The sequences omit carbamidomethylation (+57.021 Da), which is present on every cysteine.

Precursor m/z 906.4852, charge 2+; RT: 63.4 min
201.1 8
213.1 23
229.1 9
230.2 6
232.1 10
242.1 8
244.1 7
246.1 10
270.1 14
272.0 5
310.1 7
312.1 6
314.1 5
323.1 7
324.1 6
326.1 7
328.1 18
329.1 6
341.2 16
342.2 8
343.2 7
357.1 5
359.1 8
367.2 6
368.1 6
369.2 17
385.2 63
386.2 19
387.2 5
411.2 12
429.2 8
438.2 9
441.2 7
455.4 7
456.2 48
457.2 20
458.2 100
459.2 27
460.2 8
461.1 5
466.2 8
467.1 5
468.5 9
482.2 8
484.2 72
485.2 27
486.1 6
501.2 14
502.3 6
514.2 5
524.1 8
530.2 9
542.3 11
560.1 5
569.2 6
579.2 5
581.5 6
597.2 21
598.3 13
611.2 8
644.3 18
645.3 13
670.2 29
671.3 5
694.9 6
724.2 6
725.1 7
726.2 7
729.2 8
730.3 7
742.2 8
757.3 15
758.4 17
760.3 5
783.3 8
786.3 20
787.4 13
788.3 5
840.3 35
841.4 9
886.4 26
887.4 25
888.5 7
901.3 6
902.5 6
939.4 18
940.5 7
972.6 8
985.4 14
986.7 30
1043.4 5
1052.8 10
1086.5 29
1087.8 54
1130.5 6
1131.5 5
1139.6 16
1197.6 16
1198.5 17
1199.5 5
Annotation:
ion	m/z
y4	458.2
y6 +PD	670.2
y7 +I	783.3
y8 +G	840.3
y9 +V	939.4
y11 +SL	1139.6
b2 +EV	229.1
b4 +LS	429.2
b5 +M	560.1
b7 +LS	760.3
b9 +LV	972.6
y4-NH3	441.2
b4-H2O	411.2
b5-H2O	542.3
b7-H2O	742.2
a2	201.1
a3	314.1
y4 isotope	459.2
y6 isotope	671.3
y8 isotope	841.4
y9 isotope	940.5
Top candidate: EVLSMLSLVGIPDPGER - near certain, 99%
Matched intensity: 25%; Backbone bonds with an ion: 10 of 16; Neutral mass: 1810.956 Da

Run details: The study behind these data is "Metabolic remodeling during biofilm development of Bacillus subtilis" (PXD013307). Sample species: Bacillus subtilis subsp. subtilis NCIB 3610 = ATCC 6051 = DSM 10. Cell pellets lysed in 6 M guanidine HCl with heating, methanol precipitation, reduction/alkylation (TCEP/CAA) in urea, overnight trypsin digestion, Strata-X desalting; peptides analysed by nanoLC-MS/MS on Orbitrap instruments. Recorded for this sample: strain: NCIB 3610; material: pellicle biofilm cells; time: 32 h. Peptides were generated by digestion with trypsin. Dissociation method: HCD. Fragments were measured at unit resolution, so match them within 0.5 m/z.